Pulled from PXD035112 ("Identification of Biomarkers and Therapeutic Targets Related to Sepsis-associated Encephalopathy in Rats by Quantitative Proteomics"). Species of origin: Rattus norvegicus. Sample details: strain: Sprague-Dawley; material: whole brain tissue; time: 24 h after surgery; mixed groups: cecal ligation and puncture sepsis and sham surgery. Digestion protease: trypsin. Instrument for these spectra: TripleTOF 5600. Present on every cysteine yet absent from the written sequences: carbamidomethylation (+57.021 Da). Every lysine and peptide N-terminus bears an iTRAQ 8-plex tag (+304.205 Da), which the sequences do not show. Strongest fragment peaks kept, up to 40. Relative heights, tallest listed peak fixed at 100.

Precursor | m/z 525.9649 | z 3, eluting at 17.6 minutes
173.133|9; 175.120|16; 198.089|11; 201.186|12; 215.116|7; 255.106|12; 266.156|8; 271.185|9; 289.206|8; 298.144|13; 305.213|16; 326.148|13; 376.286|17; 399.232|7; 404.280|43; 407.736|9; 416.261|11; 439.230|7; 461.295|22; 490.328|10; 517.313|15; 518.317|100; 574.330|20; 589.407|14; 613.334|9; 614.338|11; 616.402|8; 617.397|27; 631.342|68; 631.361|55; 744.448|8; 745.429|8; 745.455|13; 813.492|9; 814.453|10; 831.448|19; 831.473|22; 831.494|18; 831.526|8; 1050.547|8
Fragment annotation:
ion	m/z
y1 +R	175.120
y4 +GAL	416.261
y5 +T	517.313
y6 +G	574.330
y7 +G	631.361
y8 +L	744.448
y9 +S	831.473
b1 +V	404.280
b2 +G	461.295
b3 +G	518.317
b4 +V	617.397
b5 +Q	745.455
y4-NH3	399.232
y7-H2O	613.334
y7-NH3	614.338
y9-NH3	814.453
a1	376.286
a3	490.328
intact tag	305.213
Best candidate: VGGVQSLGGTGALR
Conf.: 0.99
Competing matches: -
Chemical formula: C60[13C]7H118N21[15N]O21 | Bonds covered: 11 of 13 | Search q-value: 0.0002 | Protein match: Aspartate aminotransferase, cytoplasmic (Got1, P13221) | Location: 101-114 | Taxon: Rattus norvegicus